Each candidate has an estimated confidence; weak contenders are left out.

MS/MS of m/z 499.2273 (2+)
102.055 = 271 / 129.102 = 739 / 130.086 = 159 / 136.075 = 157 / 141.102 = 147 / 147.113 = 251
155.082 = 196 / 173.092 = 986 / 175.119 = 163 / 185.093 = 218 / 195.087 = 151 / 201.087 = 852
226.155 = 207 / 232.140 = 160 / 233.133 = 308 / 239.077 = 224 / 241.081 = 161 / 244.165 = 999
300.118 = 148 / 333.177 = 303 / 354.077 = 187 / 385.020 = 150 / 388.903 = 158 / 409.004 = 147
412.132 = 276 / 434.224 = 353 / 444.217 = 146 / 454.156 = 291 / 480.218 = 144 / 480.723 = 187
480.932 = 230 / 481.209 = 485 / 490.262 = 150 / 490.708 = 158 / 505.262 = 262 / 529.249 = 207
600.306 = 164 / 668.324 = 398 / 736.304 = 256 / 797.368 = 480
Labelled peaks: 147.113 is y1 | 333.177 is y3 | 434.224 is y4 | 505.262 is y5 | 668.324 is y6 | 797.368 is y7 | 201.087 is b2 | 129.102 is y1-18 | 130.086 is y1-17 | 173.092 is a2 | 102.055 is Imm-E | 136.075 is Imm-Y
Candidates:
  AEEYATADK (99%)
Mods: none | Molecular formula: C42H64N10O18 | Calculated mass: 996.4400 Da | Error: +0.0 ppm | Intensity explained: 45% | Source protein: Heat shock 70 kDa protein cognate 5 (Hsc70-5, P29845) | Taxon: Drosophila melanogaster | Residues the ladder does not order: A1-E2, A7-D8

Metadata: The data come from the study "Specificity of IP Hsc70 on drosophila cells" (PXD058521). Origin (species): Drosophila melanogaster. Protein cleavage by trypsin. Instrument used: Q Exactive HF. Fragmentation used: HCD.